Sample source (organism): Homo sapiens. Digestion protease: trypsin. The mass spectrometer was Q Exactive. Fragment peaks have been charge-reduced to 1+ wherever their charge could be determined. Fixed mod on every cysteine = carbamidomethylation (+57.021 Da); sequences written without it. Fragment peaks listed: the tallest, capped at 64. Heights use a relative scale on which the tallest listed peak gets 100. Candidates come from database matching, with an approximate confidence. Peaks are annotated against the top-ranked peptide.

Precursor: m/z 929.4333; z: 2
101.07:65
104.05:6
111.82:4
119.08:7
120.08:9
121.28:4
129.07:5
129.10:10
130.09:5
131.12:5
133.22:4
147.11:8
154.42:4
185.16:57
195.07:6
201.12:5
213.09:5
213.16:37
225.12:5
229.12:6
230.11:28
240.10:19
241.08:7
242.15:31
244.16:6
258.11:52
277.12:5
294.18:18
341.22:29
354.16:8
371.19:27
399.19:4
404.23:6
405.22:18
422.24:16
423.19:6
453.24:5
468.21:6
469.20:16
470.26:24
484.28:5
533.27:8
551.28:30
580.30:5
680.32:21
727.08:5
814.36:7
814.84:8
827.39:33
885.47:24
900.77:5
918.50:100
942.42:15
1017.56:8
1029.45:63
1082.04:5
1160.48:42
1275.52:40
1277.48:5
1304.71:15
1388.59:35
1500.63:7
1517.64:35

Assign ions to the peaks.
147.11 -> y1 +K, 294.18 -> y2 +F, 422.24 -> y3 +Q, 551.28 -> y4 +E, 680.32 -> y5 +E, 827.39 -> y6 +F, 942.42 -> y7 +D, 1029.45 -> y8 +S, 1160.48 -> y9 +M, 1275.52 -> y10 +D, 1388.59 -> y11 +L, 1517.64 -> y12 +E, 213.16 -> b2 +VL, 341.22 -> b3 +Q, 470.26 -> b4 +E, 129.10 -> y1-H2O, 130.09 -> y1-NH3, 404.23 -> y3-H2O, 405.22 -> y3-NH3, 533.27 -> y4-H2O, 814.84 -> y13-NH3^2+, 453.24 -> b4-NH3, 185.16 -> a2, 201.12 -> internal LD-CO, 229.12 -> internal LD, 230.11 -> internal QE-CO, 240.10 -> internal QE-H2O, 242.15 -> internal LQ, 258.11 -> internal QE, 277.12 -> internal FE, 371.19 -> internal LQE, 484.28 -> internal LQEL, 101.07 -> Imm-Q, 104.05 -> Imm-M, 120.08 -> Imm-F

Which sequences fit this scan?
VLQELDMSDFEEQFK
Probability: 0.99

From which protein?
Formin-like protein 1 (FMNL1, O95466), residues 668 to 682.

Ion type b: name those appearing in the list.
b2, b3 and b4.